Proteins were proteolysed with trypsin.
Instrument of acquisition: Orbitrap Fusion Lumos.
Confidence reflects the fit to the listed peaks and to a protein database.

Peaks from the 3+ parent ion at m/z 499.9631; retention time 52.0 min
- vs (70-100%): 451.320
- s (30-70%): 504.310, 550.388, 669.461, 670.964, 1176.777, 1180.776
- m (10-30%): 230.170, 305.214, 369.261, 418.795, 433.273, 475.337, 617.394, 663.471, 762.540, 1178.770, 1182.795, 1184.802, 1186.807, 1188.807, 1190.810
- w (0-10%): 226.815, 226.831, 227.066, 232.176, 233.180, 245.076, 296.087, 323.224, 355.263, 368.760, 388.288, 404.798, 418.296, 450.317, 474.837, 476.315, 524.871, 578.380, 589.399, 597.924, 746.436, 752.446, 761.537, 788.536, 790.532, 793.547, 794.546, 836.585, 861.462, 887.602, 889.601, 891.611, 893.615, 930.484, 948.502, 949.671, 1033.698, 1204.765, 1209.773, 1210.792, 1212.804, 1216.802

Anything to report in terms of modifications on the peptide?
Yes; a TMTpro tag on the N-terminus and a TMTpro tag on K8.

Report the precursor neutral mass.
The expression (m/z − 1.00728) × 3 evaluates to 1496.867 Da.

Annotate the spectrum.
305.21 whole tag, 433.27 b1, 451.32 y1, 476.32 a2, 504.31 b2, 550.39 y2, 589.40 a3, 617.39 b3, 746.44 b4, 752.45 y4, 861.46 b5, 930.48 b6-H2O, 948.50 b6

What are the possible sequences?
[TMTpro]-QALEDSVK[TMTpro] (very strong)

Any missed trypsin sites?
Zero.

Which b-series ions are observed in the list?
b1, b2, b3, b4, b5 and b6.

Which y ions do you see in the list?
y1, y2 and y4.